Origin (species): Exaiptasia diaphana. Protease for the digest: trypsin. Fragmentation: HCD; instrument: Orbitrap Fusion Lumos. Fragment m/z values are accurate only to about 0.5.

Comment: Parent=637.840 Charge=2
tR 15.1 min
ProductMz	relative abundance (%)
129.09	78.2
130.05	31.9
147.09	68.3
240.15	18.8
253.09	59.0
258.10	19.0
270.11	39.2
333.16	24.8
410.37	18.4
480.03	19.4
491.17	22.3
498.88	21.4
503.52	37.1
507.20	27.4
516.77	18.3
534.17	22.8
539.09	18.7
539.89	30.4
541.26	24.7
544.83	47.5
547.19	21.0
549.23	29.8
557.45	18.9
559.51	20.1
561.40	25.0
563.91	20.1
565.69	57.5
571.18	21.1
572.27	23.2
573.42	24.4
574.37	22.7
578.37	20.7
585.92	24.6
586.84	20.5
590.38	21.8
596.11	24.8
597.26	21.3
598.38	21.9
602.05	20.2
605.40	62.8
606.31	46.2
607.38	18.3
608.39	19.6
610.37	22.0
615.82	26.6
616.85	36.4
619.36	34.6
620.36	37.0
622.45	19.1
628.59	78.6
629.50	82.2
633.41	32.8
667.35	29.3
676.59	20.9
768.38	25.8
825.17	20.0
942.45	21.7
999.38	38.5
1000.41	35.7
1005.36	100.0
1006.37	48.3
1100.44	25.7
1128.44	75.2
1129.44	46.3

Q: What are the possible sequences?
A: LRPSAAATSSGEK, 0.99

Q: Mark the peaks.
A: 147.09 [y1] | 333.16 [y3] | 1005.36 [y11] | 270.11 [b2] | 667.35 [b7] | 768.38 [b8] | 942.45 [b10] | 999.38 [b11] | 1128.44 [b12] | 129.09 [y1-H2O] | 258.10 [y2-H2O] | 253.09 [b2-NH3] | 1100.44 [a12] | 507.20 [y5 or b5-H2O] | 628.59 [prec-H2O²⁺] | 1006.37 [y11+i] | 1129.44 [b12+i]